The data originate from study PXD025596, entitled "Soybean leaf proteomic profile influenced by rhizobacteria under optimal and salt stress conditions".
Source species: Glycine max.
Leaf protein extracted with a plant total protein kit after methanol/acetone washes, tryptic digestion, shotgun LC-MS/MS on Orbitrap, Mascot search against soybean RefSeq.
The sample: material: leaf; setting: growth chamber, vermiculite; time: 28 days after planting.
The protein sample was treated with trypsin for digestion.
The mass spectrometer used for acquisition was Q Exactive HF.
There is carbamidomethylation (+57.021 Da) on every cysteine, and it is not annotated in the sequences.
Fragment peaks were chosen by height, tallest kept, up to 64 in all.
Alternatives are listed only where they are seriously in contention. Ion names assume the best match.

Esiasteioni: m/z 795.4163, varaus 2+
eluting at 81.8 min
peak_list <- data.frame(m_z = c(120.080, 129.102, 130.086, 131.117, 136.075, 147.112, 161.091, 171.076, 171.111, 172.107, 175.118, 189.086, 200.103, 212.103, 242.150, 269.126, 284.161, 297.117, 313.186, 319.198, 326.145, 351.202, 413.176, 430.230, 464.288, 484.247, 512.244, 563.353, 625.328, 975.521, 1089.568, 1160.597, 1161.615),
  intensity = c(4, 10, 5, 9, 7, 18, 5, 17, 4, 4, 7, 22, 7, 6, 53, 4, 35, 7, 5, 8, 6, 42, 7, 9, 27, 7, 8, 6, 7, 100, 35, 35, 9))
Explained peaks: 147.112 is y(1) +K | 351.202 is y(3) +GF | 464.288 is y(4) +I | 563.353 is y(5) +V | 975.521 is y(9) | 1089.568 is y(10) +N | 1160.597 is y(11) +A | 189.086 is b(2) +ST | 430.230 is b(4) +LQ | 129.102 is y(1)-18 | 130.086 is y(1)-17 | 171.076 is b(2)-18 | 284.161 is b(3)-18 | 161.091 is a(2) | 171.111 is IG internal | 172.107 is QA-28 internal | 200.103 is QA internal | 212.103 is NP internal | 242.150 is LQ internal | 313.186 is LQA internal | 326.145 is NPN internal | 413.176 is PNNS internal | 512.244 is PNNSV internal | 625.328 is PNNSVI internal | 120.080 is imm(F)
Peptide: STLQANPNNSVIGFK
Chance of being right: 99%
Also possible: -
Modifications: none
Monoisotopic mass: 1588.8209 Da
Share of listed intensity explained: 89%
Bond coverage: 8 of 14
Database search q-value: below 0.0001